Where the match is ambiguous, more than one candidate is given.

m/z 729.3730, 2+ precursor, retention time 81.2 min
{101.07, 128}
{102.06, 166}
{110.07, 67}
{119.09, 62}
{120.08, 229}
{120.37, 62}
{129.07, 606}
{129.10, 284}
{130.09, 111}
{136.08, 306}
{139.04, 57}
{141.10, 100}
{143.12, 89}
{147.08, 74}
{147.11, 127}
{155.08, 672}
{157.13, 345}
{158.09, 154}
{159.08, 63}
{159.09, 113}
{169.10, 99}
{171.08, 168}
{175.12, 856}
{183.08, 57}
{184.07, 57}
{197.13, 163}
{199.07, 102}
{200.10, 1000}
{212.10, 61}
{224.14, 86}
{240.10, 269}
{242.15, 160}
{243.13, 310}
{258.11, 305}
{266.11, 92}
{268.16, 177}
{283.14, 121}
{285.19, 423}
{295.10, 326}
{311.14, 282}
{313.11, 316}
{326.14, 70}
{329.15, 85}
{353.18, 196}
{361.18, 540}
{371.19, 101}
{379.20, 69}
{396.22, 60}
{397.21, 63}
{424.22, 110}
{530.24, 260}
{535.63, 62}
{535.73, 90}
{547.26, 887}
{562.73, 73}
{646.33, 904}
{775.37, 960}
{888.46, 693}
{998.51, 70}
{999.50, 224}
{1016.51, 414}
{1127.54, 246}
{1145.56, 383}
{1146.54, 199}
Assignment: AGAIEQLEVWGER (0.99)
Modifications: none | Precursor mass error: +0.3 ppm | Cleavages seen: 10 of 12 | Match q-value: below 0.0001 | Precursor neutral mass: 1456.731 Da
Interpreted peaks: b3 200.10; y6 775.37; y5 646.33; y4 547.26; y1 175.12; y7 888.46; b2 129.07; y3 361.18; y8 1016.51; y9 1145.56; int IE 243.13; int EQ 258.11; int EQ-H2O 240.10; y4-NH3 530.24; y9-H2O 1127.54; y8-NH3 999.50; int IEQ-H2O 353.18; immonium E 102.06; int QL 242.15; y1-NH3 158.09; a2 101.07; immonium W 159.09; b5-H2O 424.22; int IEQ 371.19; y8-H2O 998.51

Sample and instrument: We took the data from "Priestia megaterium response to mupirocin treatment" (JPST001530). The analysed material came from Priestia megaterium NBRC 15308 = ATCC 14581. Proteomic analysis of Priestia megaterium cells on a Q Exactive mass spectrometer. Protein digestion was performed with trypsin. The peptides were measured on Q Exactive.